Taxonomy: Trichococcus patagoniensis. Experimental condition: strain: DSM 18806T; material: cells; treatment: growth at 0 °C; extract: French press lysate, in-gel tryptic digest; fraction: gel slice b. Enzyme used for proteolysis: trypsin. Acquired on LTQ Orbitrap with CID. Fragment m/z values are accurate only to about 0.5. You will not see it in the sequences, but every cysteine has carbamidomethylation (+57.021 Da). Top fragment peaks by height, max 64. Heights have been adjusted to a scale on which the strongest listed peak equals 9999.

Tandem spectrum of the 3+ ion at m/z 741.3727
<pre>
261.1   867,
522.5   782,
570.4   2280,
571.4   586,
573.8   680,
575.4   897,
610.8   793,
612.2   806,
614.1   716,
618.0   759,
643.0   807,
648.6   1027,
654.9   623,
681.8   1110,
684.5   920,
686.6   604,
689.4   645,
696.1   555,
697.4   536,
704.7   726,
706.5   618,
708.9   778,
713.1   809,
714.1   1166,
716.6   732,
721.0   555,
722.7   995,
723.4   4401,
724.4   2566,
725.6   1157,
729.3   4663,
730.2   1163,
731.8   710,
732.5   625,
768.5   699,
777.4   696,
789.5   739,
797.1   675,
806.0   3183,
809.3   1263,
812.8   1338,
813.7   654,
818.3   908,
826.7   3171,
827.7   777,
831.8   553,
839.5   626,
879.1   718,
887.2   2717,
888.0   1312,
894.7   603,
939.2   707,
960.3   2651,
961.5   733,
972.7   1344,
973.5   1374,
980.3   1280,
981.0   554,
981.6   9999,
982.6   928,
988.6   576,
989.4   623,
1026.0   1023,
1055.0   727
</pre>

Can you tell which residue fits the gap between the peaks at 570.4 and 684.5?
Gap of 114.1 observed, consistent with residue mass 114.0 for asparagine (N).

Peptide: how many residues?
18 residues.

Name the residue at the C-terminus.
Arginine, written R.

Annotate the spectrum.
570.4 y5
684.5 y6
960.3 y8
610.8 y10(2+)
732.5 y12(2+)
806.0 y13(2+)
981.6 y16(2+)
1055.0 y17(2+)
261.1 b2
612.2 b5
575.4 b9(2+)
826.7 b13(2+)
723.4 y12-H2O(2+)
972.7 y16-H2O(2+)
571.4 y5 M+1
961.5 y8 M+1

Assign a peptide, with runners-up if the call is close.
LFSTYFDKFLM[Oxidation]ENPQVAR, very strong

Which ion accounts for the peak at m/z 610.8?
m/z 610.8 is due to y10(2+), that is, the last 10 residues (FLMENPQVAR), charge 2+.

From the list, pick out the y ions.
y5, y6, y8, y10, y12, y13, y16 and y17.

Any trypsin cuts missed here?
Yes, 1; the enzyme did not cut after K8.

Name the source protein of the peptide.
DNA gyrase subunit B (gyrB, A0A2T5IIJ3), residues 363 to 380.